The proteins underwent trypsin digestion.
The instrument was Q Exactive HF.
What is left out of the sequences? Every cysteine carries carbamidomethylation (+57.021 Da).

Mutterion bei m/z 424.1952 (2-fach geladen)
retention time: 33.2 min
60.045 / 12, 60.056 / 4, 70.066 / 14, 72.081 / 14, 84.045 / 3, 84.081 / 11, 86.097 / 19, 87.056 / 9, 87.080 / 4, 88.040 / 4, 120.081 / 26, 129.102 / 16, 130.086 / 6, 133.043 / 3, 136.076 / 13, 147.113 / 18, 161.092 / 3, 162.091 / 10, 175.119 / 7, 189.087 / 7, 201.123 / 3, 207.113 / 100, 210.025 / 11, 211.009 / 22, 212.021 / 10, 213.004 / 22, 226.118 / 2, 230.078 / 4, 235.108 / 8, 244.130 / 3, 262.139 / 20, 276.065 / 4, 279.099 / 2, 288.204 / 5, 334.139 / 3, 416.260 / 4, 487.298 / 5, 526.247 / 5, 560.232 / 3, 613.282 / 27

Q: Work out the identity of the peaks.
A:
  147.11 y1
  262.14 y2
  526.25 y4
  613.28 y5
  235.11 b2
  129.10 y1-H2O
  130.09 y1-NH3
  244.13 y2-H2O
  60.05 a1
  207.11 a2
  161.09 internal ST-CO
  189.09 internal ST
  279.10 internal YD
  84.08 immonium K-NH3
  88.04 immonium D
  120.08 immonium F
  136.08 immonium Y

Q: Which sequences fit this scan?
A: SFSTYDK
Match probability: 98%

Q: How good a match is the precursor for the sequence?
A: The m/z should be 424.1953 in theory, so the error is -0.1 ppm.

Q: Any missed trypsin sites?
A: The peptide contains none.

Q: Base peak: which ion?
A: You are looking at a2 at m/z 207.113, which corresponds to the first 2 residues (SF), charge 1+, minus CO.